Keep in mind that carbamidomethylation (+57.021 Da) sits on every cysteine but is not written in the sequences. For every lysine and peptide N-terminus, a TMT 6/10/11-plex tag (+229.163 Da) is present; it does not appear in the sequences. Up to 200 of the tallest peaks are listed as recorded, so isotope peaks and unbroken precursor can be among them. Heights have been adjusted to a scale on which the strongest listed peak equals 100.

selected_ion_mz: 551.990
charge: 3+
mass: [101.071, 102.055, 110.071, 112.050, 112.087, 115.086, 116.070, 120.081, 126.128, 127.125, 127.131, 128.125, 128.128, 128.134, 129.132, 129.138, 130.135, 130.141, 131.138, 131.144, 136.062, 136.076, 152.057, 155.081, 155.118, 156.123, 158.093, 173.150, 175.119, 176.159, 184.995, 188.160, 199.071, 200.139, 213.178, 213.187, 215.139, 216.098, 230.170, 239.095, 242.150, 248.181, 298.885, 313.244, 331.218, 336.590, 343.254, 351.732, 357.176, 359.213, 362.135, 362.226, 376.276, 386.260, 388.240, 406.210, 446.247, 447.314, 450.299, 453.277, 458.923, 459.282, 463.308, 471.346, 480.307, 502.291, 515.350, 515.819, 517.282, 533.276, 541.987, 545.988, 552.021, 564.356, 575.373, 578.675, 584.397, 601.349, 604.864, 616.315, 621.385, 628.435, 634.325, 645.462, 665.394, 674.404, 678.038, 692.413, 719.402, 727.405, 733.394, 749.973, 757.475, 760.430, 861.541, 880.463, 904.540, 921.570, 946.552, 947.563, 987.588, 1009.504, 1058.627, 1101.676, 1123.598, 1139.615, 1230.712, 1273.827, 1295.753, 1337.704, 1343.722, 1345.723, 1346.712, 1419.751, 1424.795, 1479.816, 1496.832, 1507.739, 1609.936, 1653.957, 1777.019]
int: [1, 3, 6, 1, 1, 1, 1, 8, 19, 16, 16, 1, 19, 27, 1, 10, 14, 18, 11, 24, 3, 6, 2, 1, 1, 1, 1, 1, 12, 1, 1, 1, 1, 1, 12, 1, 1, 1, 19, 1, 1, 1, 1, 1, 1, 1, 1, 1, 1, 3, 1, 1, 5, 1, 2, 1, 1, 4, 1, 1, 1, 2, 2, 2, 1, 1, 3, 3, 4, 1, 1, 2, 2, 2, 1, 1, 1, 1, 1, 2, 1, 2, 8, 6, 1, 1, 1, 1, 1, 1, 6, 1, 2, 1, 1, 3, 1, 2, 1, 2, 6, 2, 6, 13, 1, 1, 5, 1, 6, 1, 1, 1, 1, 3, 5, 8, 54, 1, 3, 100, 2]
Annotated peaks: 102.055 -> imm. E | 112.087 -> imm. R-NH3 | 120.081 -> imm. F | 126.128 -> reporter ion | 127.125 -> reporter ion | 127.131 -> reporter ion | 128.125 -> reporter ion | 128.128 -> reporter ion | 128.134 -> reporter ion | 129.132 -> reporter ion | 129.138 -> reporter ion | 130.135 -> reporter ion | 130.141 -> reporter ion | 131.138 -> reporter ion | 131.144 -> reporter ion | 158.093 -> y1-NH3+ | 175.119 -> y1+ | 230.170 -> whole tag | 331.218 -> a1+ | 359.213 -> b1+ | 446.247 -> b2+ | 515.350 -> y2-NH3+ | 533.276 -> b3+ | 545.988 -> precursor-H2O+++ | 604.864 -> y8++ | 616.315 -> b4-H2O+ | 628.435 -> y3-NH3+ | 634.325 -> b4+ | 645.462 -> y3+ | 733.394 -> b5+ | 757.475 -> y4-NH3+ | 880.463 -> b6+ | 904.540 -> y5-NH3+ | 921.570 -> y5+ | 1009.504 -> b7+ | 1295.753 -> y9+ | 1653.957 -> precursor+
Candidates, best first:
#1 ESSTVFELKR [very high, 99%]
Modifications: only the fixed ones | Calculated mass: 1652.9503 Da | Cleavages seen: 8 of 9 | Source protein: Elongin-B (ELOB, Q15370) | Position in protein: 20-29 | Species: Homo sapiens

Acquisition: The sample was prepared from Homo sapiens. Sample conditions: material: esophageal biopsy; multiplexed: Barrett's esophagus, paired adjacent normal and non-Barrett's control biopsies. The enzyme used for digestion was trypsin. For these measurements the instrument was Q Exactive HF-X. Fragments with a clear isotope pattern were recalculated as singly charged ions.